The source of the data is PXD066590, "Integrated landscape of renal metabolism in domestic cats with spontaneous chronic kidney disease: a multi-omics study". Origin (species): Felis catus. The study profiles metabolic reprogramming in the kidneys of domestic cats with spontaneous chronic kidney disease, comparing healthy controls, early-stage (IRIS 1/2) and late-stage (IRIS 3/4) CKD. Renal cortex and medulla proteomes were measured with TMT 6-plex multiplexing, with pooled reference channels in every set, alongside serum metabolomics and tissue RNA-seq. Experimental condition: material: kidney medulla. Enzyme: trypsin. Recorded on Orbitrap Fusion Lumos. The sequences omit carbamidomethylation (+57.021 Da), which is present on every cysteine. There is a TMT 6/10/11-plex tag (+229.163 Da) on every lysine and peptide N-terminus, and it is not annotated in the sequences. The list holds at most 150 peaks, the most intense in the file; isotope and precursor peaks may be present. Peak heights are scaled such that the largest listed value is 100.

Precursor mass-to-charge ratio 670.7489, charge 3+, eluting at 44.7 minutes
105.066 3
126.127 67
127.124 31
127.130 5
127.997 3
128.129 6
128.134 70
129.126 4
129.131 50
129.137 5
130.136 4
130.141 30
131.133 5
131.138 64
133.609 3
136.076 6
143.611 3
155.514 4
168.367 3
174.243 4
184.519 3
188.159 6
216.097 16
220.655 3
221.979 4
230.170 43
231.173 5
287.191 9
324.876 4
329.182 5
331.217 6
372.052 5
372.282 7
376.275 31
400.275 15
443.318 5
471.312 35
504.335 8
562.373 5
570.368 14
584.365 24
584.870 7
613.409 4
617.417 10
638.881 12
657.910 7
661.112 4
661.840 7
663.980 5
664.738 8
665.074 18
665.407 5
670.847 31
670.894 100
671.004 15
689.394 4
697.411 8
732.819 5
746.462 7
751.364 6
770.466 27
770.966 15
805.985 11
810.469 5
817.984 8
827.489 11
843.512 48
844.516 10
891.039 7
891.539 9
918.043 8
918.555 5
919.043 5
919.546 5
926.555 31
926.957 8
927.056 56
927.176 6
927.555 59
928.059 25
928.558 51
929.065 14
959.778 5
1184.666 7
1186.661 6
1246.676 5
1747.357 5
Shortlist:
1. GLAPQNKPELQK (secure)
Modified residues: only the fixed ones
Precursor error: +0.3 ppm
Explained intensity: 54%
Bonds covered: 10 of 11
Source protein: Family with sequence similarity 107 member B (FAM107B, A0ABI7XW50)
Position in protein: 221-232
Residues the ladder does not order: P4-Q5
Peak labels:
reporter 128.134
reporter 126.127
reporter 131.138
reporter 129.131
y5 843.512
tag ion 230.170
b3 471.312
y1 376.275
reporter 127.124
reporter 130.141
y9 2+ 770.466
b7 2+ 584.365
parent-NH3 3+ 665.074
b2 400.275
y9 2+ iso1 770.966
y10 2+ 805.985
y3 617.417
y5 iso1 844.516
b1 287.191
parent-H2O 3+ 664.738
b9 2+ 697.411
y2 504.335
b11 2+ 817.984
b7 2+ iso1 584.870
a2 372.282
y4 746.462
y7 2+ 657.910
reporter 128.129
reporter 129.137
parent-NH3 3+ iso1 665.407
reporter 131.133
tag ion iso1 231.173
reporter 127.130
a3 443.318
b6 810.469
reporter 129.126
reporter 130.136